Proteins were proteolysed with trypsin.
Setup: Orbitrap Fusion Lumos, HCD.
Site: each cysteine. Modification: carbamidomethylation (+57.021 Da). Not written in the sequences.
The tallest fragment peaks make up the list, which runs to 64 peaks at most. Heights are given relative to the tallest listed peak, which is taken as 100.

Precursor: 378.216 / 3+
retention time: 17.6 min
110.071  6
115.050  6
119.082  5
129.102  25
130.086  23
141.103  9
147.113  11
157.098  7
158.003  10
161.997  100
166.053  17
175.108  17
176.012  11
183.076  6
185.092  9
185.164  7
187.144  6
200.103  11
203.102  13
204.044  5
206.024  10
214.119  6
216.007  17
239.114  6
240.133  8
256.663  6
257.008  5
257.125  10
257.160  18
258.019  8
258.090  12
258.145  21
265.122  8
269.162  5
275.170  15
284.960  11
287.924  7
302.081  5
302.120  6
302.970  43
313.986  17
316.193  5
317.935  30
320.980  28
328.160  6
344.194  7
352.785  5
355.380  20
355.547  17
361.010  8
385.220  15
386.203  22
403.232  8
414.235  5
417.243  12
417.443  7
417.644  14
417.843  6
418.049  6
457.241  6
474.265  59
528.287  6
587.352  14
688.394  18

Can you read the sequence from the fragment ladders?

Precursor m/z 378.216, charge 3+, neutral mass 1131.626 Da.

Beginning at water plus a proton (19.018), read the y ions from the C-terminus:
y1 147.113: +128.095 = K
y2 275.170: +128.057 = Q
y3 403.232: +128.062 = Q
y4 474.265: +71.033 = A
y5 587.352: +113.087 = L/I
y6 688.394: +101.042 = T
Interval from the last y ion to the full peptide (MH+): 444.24 = an open gap

So far the sequence reads [gap 444.24]TLAQQK, with masses in place of the unread parts. Any L could be I.

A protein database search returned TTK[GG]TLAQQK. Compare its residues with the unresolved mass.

TTK[GG] weighs 444.233, for the gap of 444.24.
The whole peptide comes to 1131.625 Da, against 1131.626 measured.

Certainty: 99%
Peak assignments:
129.102: y1-H2O
130.086: y1-NH3
147.113: y1
175.108: a2
185.092: b2-H2O
203.102: b2
214.119: b3-H2O++
257.160: y2-H2O
258.145: y2-NH3
275.170: y2
328.160: int(AQQ)
385.220: y3-H2O
386.203: y3-NH3
403.232: y3
414.235: int(TLAQ)
417.243: a3
457.241: y4-NH3
474.265: y4
528.287: b4-H2O
587.352: y5
688.394: y6